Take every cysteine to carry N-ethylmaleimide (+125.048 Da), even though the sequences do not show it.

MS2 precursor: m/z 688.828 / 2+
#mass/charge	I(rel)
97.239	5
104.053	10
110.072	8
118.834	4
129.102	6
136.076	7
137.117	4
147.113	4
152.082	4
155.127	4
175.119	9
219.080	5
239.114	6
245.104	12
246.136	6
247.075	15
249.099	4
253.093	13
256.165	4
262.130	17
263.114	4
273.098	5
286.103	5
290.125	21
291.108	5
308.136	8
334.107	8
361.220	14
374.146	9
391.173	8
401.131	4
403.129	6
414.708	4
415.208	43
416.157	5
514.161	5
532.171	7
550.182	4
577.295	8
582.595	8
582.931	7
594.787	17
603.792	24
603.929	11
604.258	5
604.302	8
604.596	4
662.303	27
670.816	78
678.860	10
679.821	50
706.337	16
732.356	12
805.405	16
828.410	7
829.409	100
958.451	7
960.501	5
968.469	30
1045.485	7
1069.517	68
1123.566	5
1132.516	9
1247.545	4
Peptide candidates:
* (ac)-QHTYVETDSVR (leaning)
Neutral mass: 1375.641 Da
Annotated peaks:
* 175.119 = y_1
* 361.220 = y_3
* 577.295 = y_5
* 706.337 = y_6
* 805.405 = y_7
* 968.469 = y_8
* 1069.517 = y_9
* 603.792 = y_10^2
* 308.136 = b_2
* 594.787 = y_10-H2O^2
* 290.125 = b_2-H2O
* 291.108 = b_2-NH3
* 391.173 = b_3-H2O
* 679.821 = precursor-H2O^2
* 110.072 = immonium H
* 136.076 = immonium Y

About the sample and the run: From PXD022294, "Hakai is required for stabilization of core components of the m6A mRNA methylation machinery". Sample: Drosophila melanogaster. Sample conditions: strain: S2R+; material: cells; silac mix: Hakai knockdown (heavy) vs lacZ control knockdown (light), forward. Digestion of the proteins employed trypsin. Peptides were fragmented with HCD and the spectra were recorded on Q Exactive Plus.